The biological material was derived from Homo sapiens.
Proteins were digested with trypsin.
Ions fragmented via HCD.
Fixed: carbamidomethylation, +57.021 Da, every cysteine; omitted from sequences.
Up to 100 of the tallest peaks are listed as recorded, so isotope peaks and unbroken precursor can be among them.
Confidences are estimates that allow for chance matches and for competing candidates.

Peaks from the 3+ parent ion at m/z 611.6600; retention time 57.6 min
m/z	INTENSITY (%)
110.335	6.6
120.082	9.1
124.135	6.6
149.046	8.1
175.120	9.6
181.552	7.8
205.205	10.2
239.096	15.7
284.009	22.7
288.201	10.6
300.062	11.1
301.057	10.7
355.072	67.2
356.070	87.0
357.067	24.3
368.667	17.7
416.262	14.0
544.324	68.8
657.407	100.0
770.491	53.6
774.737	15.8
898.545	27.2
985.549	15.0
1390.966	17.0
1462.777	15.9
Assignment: QSMQLM(ox)LSQLIQQLR
Conf.: 0.65
Lower-ranked matches: QSM(ox)QLMLSQLIQQLR (0.35)
Positional isomers that this scan does not fully resolve.
Source protein: Conserved oligomeric Golgi complex subunit 8 (COG8, Q96MW5)
Protein positions: 203-217
Observed mass: 1831.958 Da
Identified fragments (best match):
y1: 175.120
y2: 288.201
y3: 416.262
y4: 544.324
y5: 657.407
y6: 770.491
y7: 898.545